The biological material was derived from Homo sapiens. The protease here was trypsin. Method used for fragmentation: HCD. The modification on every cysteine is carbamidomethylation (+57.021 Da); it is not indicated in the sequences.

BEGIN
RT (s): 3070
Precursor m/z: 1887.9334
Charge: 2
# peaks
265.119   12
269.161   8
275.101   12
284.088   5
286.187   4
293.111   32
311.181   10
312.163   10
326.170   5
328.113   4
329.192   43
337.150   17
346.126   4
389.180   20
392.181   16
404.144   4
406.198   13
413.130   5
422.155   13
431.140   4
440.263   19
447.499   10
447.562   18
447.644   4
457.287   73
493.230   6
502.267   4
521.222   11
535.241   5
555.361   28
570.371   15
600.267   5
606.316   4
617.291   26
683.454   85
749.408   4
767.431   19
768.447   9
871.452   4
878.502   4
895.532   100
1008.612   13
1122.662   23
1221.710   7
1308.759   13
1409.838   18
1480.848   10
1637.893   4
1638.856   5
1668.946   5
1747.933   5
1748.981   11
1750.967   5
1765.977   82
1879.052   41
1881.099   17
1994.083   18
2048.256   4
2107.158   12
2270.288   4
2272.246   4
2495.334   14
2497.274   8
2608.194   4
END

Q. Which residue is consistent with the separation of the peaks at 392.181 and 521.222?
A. That is a gap of 129.041, so it matches glutamate (E) (residue mass 129.043).

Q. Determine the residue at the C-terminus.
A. Lysine (K).

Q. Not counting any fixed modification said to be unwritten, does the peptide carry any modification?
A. No reportable modification.

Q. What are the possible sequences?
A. VEYELSEEGDEPQYLDLPSTATSVNIPDLLPGRK
P(correct): 0.99

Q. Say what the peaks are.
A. 265.119 is int EY-CO, 275.101 is int EY-H2O, 286.187 is y2-NH3+, 293.111 is int EY, 311.181 is int PGR, 326.170 is int DLP, 328.113 is int SEE-H2O, 346.126 is int SEE, 389.180 is int PQY, 392.181 is b3+, 404.144 is int EYE-H2O, 406.198 is int YEL, 422.155 is int EYE, 431.140 is int EEGD, 440.263 is y4-NH3+, 457.287 is y4+, 493.230 is a4+, 502.267 is int PQYL, 521.222 is b4+, 535.241 is int EYEL, 570.371 is y5+, 617.291 is int PQYLD, 683.454 is y6+, 878.502 is y8-NH3+, 895.532 is y8+, 1008.612 is y9+, 1122.662 is y10+, 1221.710 is y11+, 1308.759 is y12+, 1480.848 is y14+, 1668.946 is y16+, 1765.977 is y17+, 1879.052 is y18+, 1994.083 is y19+, 2107.158 is y20+, 2495.334 is y23+

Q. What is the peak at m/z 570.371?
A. m/z 570.371, ion y5+, the last 5 residues (LPGRK), charge 1+.

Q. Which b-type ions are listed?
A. b3 and b4.

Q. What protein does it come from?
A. Fibronectin (FN1, P02751), residues 752 to 785.

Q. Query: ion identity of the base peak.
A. The annotation at m/z 895.532 is y8+, which stands for the last 8 residues (PDLLPGRK), charge 1+.